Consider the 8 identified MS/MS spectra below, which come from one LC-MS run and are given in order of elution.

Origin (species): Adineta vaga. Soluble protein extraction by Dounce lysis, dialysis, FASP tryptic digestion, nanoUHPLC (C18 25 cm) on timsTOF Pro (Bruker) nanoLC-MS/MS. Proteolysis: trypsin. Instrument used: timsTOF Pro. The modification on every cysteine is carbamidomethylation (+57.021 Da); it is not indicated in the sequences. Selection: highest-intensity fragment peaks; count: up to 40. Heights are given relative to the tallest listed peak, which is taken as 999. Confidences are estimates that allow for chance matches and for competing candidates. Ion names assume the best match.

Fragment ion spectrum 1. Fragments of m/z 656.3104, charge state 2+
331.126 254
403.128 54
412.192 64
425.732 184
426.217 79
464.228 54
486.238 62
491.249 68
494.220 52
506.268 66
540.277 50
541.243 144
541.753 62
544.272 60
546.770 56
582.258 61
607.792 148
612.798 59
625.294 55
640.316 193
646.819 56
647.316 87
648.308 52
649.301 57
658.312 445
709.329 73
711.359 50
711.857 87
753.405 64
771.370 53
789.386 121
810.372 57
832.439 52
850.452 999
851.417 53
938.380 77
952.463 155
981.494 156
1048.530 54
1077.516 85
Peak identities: y3 (426.217); y4 (541.243); y5 (640.316); y6 (753.405); y7 (850.452); y7^2 (425.732); y8 (981.494); y8^2 (491.249); y10^2 (612.798); b3 (331.126); b7 (771.370); y7-H2O (832.439); y9-NH3^2 (546.770); parent-H2O^2 (647.316)
Best hit: SDQMPIVDNHR (prob. 99%)
Molecular formula: C53H86N18O19S
Error: +1.9 ppm
Backbone bonds with an ion: 7 of 10

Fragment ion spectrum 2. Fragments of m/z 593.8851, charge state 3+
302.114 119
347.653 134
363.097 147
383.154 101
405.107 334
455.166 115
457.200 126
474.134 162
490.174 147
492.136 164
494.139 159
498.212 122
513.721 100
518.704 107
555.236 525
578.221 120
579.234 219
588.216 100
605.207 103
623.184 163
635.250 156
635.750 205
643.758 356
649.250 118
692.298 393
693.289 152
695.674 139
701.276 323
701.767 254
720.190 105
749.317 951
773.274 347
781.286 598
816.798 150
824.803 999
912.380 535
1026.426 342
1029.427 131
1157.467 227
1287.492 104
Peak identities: y3 (498.212); y4 (555.236); y5 (692.298); y6 (749.317); y7 (912.380); y8 (1026.426); y8^2 (513.721); y9 (1157.467); y9^2 (579.234); y10^2 (643.758); y11^2 (701.276); y12^2 (781.286); y13^2 (824.803); b4 (494.139); b5 (623.184); y10-NH3^2 (635.250); parent-NH3^3 (588.216); internal SCD (363.097); internal CDE (405.107); y10-NH3^2+i (635.750)
Best hit: MSCDEMNYGHGCYR (prob. 99%)
Molecular formula: C70H102N22O25S4
Error: +3.7 ppm
Backbone bonds with an ion: 11 of 13

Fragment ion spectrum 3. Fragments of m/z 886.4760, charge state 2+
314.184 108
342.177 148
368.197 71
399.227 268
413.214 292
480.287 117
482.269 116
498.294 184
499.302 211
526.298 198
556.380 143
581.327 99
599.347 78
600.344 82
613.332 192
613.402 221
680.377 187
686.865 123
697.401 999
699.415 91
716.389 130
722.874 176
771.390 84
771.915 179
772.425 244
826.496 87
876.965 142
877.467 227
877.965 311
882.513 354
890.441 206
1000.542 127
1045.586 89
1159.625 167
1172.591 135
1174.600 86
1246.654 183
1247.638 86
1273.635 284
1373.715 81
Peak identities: y4 (499.302); y5 (600.344); y6 (697.401); y8 (882.513); y9 (1045.586); y10 (1159.625); y14^2 (772.425); b6 (613.332); b8 (890.441); b11 (1172.591); b12 (1273.635); y4-NH3 (482.269); y6-NH3 (680.377); parent-H2O^2 (877.467); parent-NH3^2 (877.965)
Best hit: NNVTLANYGKPTPVQR (prob. 90%)
Molecular formula: C77H126N24O24
Error: -0.1 ppm
Backbone bonds with an ion: 7 of 15
Probable second peptide in the scan: EVVAVTGDGTNDGPALKK/2 at m/z 885.97, with b4 (399.227); b5 (498.294); y5 (556.380); y6 (613.402); b8 (771.390); y10 (1000.542)

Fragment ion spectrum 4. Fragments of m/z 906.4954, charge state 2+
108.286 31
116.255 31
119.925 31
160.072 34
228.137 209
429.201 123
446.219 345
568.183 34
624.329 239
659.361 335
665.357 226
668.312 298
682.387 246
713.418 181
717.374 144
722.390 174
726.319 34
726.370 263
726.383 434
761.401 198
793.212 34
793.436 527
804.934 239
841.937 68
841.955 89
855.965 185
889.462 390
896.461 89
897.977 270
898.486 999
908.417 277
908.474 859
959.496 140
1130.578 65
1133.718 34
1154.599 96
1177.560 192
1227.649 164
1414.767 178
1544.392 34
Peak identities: y5 (624.329); y6 (761.401); y7 (889.462); y9 (1130.578); y12 (1414.767); b2 (228.137); b7 (682.387); b14^2 (804.934); b7-NH3 (665.357); parent-NH3^2 (897.977)
Best hit: NLAVGNLLQQHYEKGK (prob. 90%)
Molecular formula: C80H130N24O24
Error: +4.0 ppm
Backbone bonds with an ion: 7 of 15

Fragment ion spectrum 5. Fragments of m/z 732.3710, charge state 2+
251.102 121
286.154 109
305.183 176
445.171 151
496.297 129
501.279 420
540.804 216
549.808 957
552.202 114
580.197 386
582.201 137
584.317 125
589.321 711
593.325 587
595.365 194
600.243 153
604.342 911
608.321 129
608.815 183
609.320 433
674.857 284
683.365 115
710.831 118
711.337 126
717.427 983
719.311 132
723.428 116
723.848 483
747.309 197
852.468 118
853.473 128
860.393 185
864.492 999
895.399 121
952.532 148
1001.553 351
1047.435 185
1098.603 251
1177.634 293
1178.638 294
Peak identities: y6 (604.342); y7 (717.427); y8 (864.492); y9 (1001.553); y9^2 (501.279); y10 (1098.603); y10^2 (549.808); y11^2 (593.325); y12^2 (674.857); b5 (600.243); b6 (747.309); b7 (860.393); y10-H2O^2 (540.804); y11-H2O^2 (584.317); b4-H2O (445.171); a2 (251.102); a6 (719.311); parent-NH3^2 (723.848)
Best hit: DYSPHFIGLTGTR (prob. 99%)
Molecular formula: C66H98N18O20
Error: +4.8 ppm
Backbone bonds with an ion: 7 of 12

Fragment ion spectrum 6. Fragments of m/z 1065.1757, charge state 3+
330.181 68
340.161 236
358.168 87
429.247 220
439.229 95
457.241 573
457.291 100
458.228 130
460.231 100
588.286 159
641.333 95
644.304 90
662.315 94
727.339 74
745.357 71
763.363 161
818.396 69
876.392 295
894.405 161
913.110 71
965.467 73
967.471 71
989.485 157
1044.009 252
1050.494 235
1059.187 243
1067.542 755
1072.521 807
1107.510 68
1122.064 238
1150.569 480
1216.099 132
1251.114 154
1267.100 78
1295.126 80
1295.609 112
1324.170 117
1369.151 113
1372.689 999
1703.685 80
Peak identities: y4 (457.291); y19^2 (1044.009); y20^2 (1072.521); y21^2 (1122.064); y22^2 (1150.569); y23^2 (1216.099); y25^2 (1295.126); y28^3 (965.467); b5 (458.228); b7 (662.315); b8 (763.363); b9 (894.405); b11 (1050.494); b12 (1107.510); b7-H2O (644.304); b8-H2O (745.357); b9-H2O (876.392); b26-H2O^2 (1295.609); parent-H2O^3 (1059.187)
Best hit: LDAGTFGTMGVGPGFAIAAAVYCQDHEPGKR (prob. 90%)
Molecular formula: C140H213N39O43S2
Error: -2.1 ppm
Backbone bonds with an ion: 10 of 30

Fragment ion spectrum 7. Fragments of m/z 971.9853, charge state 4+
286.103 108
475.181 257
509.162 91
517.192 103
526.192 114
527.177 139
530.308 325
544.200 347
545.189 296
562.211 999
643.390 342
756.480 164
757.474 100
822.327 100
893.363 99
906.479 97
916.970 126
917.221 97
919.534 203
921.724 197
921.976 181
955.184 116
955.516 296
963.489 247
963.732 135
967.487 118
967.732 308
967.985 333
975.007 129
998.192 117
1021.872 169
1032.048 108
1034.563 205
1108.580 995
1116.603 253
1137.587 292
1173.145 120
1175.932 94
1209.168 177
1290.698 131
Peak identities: y4 (530.308); y5 (643.390); y6 (756.480); y7 (919.534); y8 (1034.563); y16^2 (906.479); y17^2 (975.007); y20^2 (1116.603); y21^2 (1173.145); y27^3 (955.184); y28^3 (998.192); y29^3 (1021.872); y31^3 (1108.580); y32^3 (1137.587); b5 (475.181); b6 (562.211); b8 (822.327); b9 (893.363); b3-H2O (286.103); b6-H2O (544.200); b6-NH3 (545.189); parent-H2O^4 (967.487); parent-NH3^4 (967.732); y27^3+i (955.516); parent-NH3^4+i (967.985)
Best hit: DSTGNSPYAEGGGLYALGLIHANHGGDIIDYLINQLR (prob. 90%)
Molecular formula: C171H262N48O56
Error: -0.2 ppm
Backbone bonds with an ion: 14 of 36

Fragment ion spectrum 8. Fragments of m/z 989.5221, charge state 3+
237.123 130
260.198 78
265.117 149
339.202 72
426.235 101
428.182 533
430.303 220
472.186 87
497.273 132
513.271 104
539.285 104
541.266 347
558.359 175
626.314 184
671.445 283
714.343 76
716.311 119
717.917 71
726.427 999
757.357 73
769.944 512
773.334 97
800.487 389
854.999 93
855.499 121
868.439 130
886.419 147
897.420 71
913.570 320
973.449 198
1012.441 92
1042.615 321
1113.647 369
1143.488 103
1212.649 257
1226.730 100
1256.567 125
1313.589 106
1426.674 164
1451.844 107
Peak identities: y2 (260.198); y4 (430.303); y5 (558.359); y6 (671.445); y7 (800.487); b12^2 (757.357)
Best hit: YYLPM[+15.9949]QEM[+15.9949]LGVRPEVAEQEIQGLIK (prob. 90%)
Molecular formula: C132H212N32O41S2
Error: +17.4 ppm
Backbone bonds with an ion: 6 of 24
Protein match: EF-hand domain-containing protein (EDS130_LOCUS10187, A0A814A491)
Protein positions: 32-56